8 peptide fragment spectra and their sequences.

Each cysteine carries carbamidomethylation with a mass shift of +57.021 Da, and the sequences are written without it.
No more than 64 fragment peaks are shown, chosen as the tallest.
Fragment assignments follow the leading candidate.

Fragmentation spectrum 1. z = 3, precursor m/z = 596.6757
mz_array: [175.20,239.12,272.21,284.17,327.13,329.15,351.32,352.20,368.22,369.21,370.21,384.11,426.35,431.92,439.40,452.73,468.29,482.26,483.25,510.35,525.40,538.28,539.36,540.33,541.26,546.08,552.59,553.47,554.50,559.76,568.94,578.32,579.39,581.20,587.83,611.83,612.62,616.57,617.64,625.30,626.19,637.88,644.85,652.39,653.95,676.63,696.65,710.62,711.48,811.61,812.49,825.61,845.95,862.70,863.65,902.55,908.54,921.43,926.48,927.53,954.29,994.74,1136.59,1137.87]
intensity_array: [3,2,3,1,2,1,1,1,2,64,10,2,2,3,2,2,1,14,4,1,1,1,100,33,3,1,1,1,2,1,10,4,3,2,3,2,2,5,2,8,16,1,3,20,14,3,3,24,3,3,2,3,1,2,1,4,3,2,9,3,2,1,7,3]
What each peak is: y1+ (175.20), y2+ (272.21), y3+ (369.21), y4+ (482.26), y5+ (539.36), y6+ (652.39), y8++ (431.92), b5+ (626.19), b8+ (926.48), b10+ (1136.59), b10++ (568.94), b11++ (625.30), b12++ (653.95), b13++ (710.62), b8-H2O+ (908.54), b12-H2O++ (644.85), y3+ isotope (370.21), y4+ isotope (483.25), y5+ isotope (540.33), b8+ isotope (927.53)
Candidate: NLRLEGQDPLLGLPPR
Conf.: 99%

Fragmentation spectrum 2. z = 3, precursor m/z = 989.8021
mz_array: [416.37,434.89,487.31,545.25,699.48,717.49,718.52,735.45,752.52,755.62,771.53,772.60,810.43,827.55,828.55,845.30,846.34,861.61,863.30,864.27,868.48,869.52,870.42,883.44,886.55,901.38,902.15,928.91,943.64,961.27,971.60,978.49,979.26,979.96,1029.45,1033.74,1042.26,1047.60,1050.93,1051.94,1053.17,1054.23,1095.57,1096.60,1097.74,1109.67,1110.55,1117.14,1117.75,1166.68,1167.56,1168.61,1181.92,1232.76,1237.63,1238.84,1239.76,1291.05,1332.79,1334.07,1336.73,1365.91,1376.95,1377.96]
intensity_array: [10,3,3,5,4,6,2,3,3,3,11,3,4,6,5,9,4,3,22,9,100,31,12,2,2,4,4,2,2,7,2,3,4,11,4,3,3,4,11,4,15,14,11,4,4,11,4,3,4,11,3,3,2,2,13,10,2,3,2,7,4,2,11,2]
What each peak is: y4+ (416.37), y5+ (545.25), y7+ (771.53), y8+ (868.48), y10+ (1095.57), y11+ (1166.68), y12+ (1237.63), y13+ (1336.73), y22++ (1053.17), y23++ (1117.14), y28++ (1376.95), b7+ (735.45), b8+ (863.30), b10+ (1047.60), b13+ (1332.79), b22++ (1050.93), y9-H2O+ (978.49), b5-H2O+ (487.31), b8-H2O+ (845.30), b10-H2O+ (1029.45), y7+ isotope (772.60), b8+ isotope (864.27), y8+ isotope (869.52), y10+ isotope (1096.60), y11+ isotope (1167.56)
Candidate: SQSSDTEQPSPTSGGGKVAAVQPPEEGPSR
Conf.: 99%

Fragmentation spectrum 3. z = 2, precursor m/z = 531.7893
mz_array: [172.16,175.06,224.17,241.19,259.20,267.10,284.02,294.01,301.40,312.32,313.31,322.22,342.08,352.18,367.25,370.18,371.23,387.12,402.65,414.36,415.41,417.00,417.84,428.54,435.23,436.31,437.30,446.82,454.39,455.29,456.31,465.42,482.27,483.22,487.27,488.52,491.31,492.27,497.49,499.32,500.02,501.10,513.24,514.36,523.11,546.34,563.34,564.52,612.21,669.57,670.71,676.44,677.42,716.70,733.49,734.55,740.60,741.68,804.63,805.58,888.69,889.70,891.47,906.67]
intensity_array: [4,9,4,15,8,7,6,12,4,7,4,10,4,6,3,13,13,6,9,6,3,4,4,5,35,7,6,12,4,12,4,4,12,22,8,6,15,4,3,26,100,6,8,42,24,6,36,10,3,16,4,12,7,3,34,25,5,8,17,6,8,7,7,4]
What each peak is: y1+ (175.06), y2+ (322.22), y3+ (435.23), y4+ (563.34), y5+ (676.44), y6+ (733.49), y6++ (367.25), y7+ (804.63), y8+ (891.47), b2+ (172.16), b3+ (259.20), b5+ (387.12), b8++ (371.23), y4-NH3+ (546.34), b3-H2O+ (241.19), b5-NH3+ (370.18), b6-H2O+ (482.27), b6-NH3+ (483.22), parent-H2O++ (523.11), y3+ isotope (436.31), y4+ isotope (564.52), y7+ isotope (805.58)
Candidate: GNSAGIKLM(ox)R
Conf.: 99%

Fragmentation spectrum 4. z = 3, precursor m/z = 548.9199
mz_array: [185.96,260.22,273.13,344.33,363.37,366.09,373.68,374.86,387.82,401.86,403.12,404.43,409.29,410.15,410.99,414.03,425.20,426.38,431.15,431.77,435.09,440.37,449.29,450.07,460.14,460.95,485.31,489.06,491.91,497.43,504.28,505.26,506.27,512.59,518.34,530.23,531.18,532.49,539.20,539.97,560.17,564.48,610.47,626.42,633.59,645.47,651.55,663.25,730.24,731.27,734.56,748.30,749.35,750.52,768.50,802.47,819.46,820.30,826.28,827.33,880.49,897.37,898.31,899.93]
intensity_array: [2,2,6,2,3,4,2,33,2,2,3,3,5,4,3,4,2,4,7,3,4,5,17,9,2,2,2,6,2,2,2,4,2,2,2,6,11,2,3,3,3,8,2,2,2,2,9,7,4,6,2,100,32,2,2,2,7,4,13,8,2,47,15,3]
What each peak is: y6+ (651.55), y7+ (748.30), y7++ (374.86), y8+ (819.46), b3+ (273.13), b7+ (663.25), b8+ (826.28), b9+ (897.37), b9++ (449.29), y7+ isotope (749.35), y8+ isotope (820.30), b8+ isotope (827.33), b9+ isotope (898.31)
Candidate: SGKESSSYAPSNSTSR
Conf.: 99%

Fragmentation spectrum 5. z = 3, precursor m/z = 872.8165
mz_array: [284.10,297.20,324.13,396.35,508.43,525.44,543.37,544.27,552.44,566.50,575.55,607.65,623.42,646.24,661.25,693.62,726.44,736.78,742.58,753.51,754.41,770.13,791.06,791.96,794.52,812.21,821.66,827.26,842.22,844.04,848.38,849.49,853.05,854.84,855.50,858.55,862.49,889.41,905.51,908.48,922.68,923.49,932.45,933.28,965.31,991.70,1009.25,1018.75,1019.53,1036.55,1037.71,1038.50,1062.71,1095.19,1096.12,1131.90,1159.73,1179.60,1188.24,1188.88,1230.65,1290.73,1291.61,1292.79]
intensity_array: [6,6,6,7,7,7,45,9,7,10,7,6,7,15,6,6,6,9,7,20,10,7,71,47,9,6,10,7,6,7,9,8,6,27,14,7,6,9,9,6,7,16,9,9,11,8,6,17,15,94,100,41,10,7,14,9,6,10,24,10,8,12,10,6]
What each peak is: y5+ (575.55), y8+ (889.41), y10+ (1131.90), y10++ (566.50), y14++ (791.06), y17++ (932.45), y19++ (1037.71), y20++ (1095.19), b5+ (543.37), b7+ (753.51), b9+ (923.49), b10+ (1036.55), b6-NH3+ (623.42), b8-H2O+ (848.38), b9-H2O+ (905.51), b10-H2O+ (1018.75), b16-H2O++ (855.50), b5+ isotope (544.27), b7+ isotope (754.41)
Candidate: LEGQDPLLGLPPRVEIEANKSVNK
Conf.: 90%

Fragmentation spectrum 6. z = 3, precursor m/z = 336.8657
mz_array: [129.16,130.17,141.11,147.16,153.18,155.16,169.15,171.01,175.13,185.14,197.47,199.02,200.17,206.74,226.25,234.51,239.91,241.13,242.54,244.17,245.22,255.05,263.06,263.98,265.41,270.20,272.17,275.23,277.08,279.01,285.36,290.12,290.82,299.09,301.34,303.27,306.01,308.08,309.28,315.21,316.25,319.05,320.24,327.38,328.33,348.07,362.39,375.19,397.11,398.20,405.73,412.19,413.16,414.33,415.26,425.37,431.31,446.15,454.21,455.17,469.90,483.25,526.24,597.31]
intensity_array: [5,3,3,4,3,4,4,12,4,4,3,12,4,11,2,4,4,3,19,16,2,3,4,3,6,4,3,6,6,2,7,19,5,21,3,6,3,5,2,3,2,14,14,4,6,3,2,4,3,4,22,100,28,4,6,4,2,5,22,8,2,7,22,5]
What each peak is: y1+ (147.16), y2+ (244.17), y3+ (315.21), y4+ (412.19), y4++ (206.74), y5+ (483.25), y5++ (242.54), y8++ (405.73), y9++ (454.21), b2+ (199.02), b3+ (270.20), b4+ (398.20), b5+ (526.24), b6+ (597.31), b6++ (299.09), b6-H2O++ (290.12), a2+ (171.01), y4+ isotope (413.16)
Candidate: TPAQKAPAPK
Conf.: 99%

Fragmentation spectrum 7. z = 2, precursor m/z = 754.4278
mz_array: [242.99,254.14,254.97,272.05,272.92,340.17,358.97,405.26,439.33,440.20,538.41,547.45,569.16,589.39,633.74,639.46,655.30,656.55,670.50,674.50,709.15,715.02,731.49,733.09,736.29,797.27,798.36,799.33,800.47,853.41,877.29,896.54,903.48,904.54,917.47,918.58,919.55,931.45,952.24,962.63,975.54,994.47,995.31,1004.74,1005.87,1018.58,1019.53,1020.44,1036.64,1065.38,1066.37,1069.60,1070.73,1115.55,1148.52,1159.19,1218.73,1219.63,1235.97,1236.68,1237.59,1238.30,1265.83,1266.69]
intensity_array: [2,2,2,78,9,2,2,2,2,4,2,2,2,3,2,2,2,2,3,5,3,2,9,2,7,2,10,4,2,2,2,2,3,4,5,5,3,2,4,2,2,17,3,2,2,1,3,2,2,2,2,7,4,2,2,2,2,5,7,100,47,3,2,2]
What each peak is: y2+ (272.05), y6+ (674.50), y7+ (731.49), y10+ (1069.60), b12+ (1236.68), y2-H2O+ (254.14), b9-H2O+ (903.48), b9-NH3+ (904.54), b12-H2O+ (1218.73), b12-NH3+ (1219.63), y10+ isotope (1070.73), b12+ isotope (1237.59)
Candidate: LEPVPLKGSSLDPR
Conf.: 90%

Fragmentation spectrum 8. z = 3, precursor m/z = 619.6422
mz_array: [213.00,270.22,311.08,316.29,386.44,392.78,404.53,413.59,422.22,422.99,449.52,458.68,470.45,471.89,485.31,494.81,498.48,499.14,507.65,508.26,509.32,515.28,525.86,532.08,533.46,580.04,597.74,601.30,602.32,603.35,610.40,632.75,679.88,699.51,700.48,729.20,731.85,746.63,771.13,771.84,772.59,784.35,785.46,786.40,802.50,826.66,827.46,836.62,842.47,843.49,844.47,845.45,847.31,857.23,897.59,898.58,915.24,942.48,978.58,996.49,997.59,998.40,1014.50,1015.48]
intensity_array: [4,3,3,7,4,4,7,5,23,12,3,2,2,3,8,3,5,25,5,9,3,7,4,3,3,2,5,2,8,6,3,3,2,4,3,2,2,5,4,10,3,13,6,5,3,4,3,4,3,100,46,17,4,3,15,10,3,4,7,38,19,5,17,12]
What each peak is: y3+ (404.53), y4+ (533.46), y6+ (746.63), y7+ (843.49), y8++ (471.89), y13++ (771.84), b3+ (316.29), b7+ (802.50), b9+ (1014.50), b7-H2O+ (784.35), b8-H2O+ (897.59), b9-H2O+ (996.49), b9-H2O++ (499.14), b7-H2O+ isotope (785.46), y7+ isotope (844.47), b8-H2O+ isotope (898.58), b9-H2O+ isotope (997.59), b9+ isotope (1015.48)
Candidate: EGEPDHHIVPNVEKEK
Conf.: 99%

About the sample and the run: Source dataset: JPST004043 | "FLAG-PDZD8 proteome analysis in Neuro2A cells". The biological source of the sample is Mus musculus. Anti-FLAG immunopurification from whole cell extracts, SDS-PAGE with silver staining, shotgun LC-MS/MS on an LTQ Orbitrap. The digest was prepared with trypsin. Mass spectrometer: LTQ Orbitrap. The fragment scans are low resolution (about ±0.5 m/z).